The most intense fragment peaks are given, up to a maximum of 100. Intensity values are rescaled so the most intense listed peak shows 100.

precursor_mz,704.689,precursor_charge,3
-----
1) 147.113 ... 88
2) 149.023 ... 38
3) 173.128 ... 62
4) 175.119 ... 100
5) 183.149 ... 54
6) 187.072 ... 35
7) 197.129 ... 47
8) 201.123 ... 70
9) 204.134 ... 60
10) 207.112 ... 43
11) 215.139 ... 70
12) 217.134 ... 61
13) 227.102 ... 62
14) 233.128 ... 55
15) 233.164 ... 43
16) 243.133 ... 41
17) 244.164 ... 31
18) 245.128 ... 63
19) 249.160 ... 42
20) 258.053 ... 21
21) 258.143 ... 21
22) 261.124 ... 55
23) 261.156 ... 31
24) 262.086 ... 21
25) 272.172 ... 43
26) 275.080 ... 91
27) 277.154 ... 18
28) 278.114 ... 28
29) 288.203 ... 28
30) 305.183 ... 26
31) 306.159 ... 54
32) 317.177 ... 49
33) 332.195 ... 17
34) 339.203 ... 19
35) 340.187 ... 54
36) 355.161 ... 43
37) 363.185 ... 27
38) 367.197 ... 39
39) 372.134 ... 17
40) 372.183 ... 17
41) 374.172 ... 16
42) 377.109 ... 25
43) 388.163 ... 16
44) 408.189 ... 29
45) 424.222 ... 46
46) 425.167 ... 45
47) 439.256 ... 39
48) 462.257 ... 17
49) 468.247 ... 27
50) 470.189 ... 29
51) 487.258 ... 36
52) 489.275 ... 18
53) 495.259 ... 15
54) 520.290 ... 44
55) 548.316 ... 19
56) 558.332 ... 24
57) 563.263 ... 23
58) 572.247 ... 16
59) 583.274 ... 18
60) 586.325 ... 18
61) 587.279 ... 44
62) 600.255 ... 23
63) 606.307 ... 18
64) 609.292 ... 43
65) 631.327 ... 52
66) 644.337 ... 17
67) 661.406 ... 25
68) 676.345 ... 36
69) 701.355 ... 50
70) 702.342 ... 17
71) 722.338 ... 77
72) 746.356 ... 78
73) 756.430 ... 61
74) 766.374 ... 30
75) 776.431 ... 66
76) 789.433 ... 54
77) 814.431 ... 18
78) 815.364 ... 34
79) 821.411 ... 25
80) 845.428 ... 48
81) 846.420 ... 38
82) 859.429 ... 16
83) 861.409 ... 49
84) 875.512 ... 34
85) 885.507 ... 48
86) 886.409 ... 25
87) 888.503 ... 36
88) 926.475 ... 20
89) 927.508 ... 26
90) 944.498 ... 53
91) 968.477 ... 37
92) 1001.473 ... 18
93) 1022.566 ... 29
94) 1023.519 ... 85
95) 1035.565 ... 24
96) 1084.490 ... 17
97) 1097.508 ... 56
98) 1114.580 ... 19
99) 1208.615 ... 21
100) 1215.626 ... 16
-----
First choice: FPYIFSENGLVVHNYGQK, probable, 90%
Modifications: none
Chemical formula: C100H142N24O27
Calculated mass: 2111.0476 Da
Explained intensity: 15%
Backbone bonds with an ion: 10 of 17
Neutral mass: 2111.045 Da
Residues whose order the peaks leave open: F1-P2, I4-N8, G9-L10, G16-Q17
Ion assignments: 147.113 [y1] | 746.356 [y6] | 245.128 [b2] | 217.134 [a2] | 944.498 [y8] | 845.428 [y7] | 609.292 [y5] | 408.189 [b3] | 258.143 [y2-NH3] | 1114.580 [y10] | 606.307 [y11-NH3²⁺] | 332.195 [y3] | 495.259 [y4]

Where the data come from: Source species: Schistosoma mansoni. Sample conditions: material: male posterior third (back end); time: adult, 45 days after mouse infection; sex: male. enzyme=trypsin.